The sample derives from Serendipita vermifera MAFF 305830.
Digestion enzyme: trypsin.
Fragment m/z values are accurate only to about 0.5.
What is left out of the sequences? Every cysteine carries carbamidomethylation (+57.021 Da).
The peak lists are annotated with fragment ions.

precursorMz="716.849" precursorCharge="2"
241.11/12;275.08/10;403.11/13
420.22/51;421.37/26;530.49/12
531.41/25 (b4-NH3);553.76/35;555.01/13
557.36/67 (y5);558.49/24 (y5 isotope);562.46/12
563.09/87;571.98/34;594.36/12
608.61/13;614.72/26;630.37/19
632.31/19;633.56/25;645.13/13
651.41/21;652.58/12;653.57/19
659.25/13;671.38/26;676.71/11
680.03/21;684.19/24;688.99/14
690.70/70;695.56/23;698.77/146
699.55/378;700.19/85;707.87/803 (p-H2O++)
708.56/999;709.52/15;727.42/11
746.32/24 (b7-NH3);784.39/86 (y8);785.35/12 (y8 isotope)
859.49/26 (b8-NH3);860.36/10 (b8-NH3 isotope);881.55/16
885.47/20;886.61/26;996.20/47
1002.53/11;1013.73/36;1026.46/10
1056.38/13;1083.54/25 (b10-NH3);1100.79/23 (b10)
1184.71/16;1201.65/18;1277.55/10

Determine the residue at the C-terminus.
Arginine, symbol R.

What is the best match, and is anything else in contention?
QYQQTGGIHSTGR
Confidence in the match: very high, 99%
Next best: -

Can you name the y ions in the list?
y5 and y8.